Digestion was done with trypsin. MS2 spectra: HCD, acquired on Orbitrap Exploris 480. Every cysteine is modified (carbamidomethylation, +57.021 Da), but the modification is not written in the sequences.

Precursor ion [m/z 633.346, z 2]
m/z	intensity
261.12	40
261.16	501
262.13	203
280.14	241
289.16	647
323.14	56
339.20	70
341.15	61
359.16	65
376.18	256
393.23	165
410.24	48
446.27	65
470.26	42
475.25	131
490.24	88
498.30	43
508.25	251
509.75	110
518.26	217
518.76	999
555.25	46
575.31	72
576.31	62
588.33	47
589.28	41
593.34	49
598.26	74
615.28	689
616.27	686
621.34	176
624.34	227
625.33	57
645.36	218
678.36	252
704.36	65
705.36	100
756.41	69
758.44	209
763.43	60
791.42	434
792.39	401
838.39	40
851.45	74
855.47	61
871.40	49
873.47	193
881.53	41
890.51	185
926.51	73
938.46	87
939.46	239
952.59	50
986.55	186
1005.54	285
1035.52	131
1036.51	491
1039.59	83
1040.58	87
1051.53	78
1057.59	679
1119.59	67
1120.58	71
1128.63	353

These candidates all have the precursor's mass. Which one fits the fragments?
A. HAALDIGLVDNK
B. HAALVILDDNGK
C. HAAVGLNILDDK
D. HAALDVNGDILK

A

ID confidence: 99%
Explained peaks:
261.16,y2
262.13,b3-H2O
280.14,b3
359.16,y3-NH3
376.18,y3
393.23,b4
475.25,y4
490.24,b5-H2O
508.25,b5
588.33,y5
593.34,a6
621.34,b6
624.34,p-H2O 2+
645.36,y6
678.36,b7
758.44,y7
873.47,y8
890.51,b9
986.55,y9
1005.54,b10
1039.59,y10-H2O
1040.58,y10-H2O isotope
1057.59,y10
1119.59,b11
1128.63,y11
Looks chimeric with: VEPFSEETLGR/2 at m/z 632.31, with y4 446.27, y5 575.31, y6 704.36, y8 938.46, y9 1035.52